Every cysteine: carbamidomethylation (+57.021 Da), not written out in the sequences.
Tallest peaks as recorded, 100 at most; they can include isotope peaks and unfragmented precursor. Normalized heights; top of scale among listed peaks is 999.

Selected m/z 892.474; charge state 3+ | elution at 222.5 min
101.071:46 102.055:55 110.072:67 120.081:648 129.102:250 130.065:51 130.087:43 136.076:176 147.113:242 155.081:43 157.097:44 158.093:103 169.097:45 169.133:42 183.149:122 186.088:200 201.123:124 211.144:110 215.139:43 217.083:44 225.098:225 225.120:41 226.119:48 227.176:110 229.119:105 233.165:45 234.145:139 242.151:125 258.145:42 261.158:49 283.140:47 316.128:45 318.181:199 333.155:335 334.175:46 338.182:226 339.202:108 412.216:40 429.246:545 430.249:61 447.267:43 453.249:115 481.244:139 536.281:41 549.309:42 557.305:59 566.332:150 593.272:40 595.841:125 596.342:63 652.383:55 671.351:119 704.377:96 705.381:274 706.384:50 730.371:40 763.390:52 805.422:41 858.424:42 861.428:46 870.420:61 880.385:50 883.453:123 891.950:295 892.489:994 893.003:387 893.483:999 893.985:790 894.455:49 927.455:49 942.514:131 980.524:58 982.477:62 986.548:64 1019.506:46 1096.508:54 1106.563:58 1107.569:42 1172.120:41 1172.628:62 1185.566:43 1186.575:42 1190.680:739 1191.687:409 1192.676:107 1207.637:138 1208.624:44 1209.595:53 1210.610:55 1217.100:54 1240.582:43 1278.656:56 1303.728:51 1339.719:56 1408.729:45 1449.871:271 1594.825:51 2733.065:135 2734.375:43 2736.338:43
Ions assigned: 147.113 y1 +K, 261.158 y2 +N, 429.246 y4 +PA, 557.305 y5 +Q, 704.377 y6 +F, 805.422 y7 +T, 1207.637 y11, 1278.656 y12 +A, 1594.825 y15 +TSQ, 1172.120 y23^2+, 186.088 b2 +NA, 333.155 b3 +F, 671.351 b7, 129.102 y1-18, 130.087 y1-17, 412.216 y4-17, 316.128 b3-17, 158.093 a2, 226.119 int GAP, 242.151 int LGA, 283.140 int PAN, 339.202 int PLGA, 101.071 immonium Q, 120.081 immonium F, 430.249 y4 13C, 1172.628 y23^2+ 13C
Candidate: NAFPLGAPTLVTSQATTLSTFQPANK - 99%
Formula: C120H191N31O38
Backbone bonds with an ion: 12 of 25
Source protein: Ankyrin repeat and KH domain-containing protein 1 (ANKHD1, Q8IWZ3)
Residues: 1805-1830
Neutral mass: 2674.400 Da
Apparently also in the isolation window: FGLYLPLFKPSVSTSK [z=2] - 234.145 y2, 318.181 b3, 481.244 b4, 705.381 y7, 1190.680 y11

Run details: The sample is from Homo sapiens. SDS lysis, acetone precipitation, LysC/trypsin digestion, C18 StageTip desalting; single-run 250 min nanoLC gradient on Q Exactive / Q Exactive HF, top-5 HCD, Orbitrap. Sample details: material: cell line; strain: OVISE. Protein cleavage by trypsin. How were the ions fragmented? By HCD.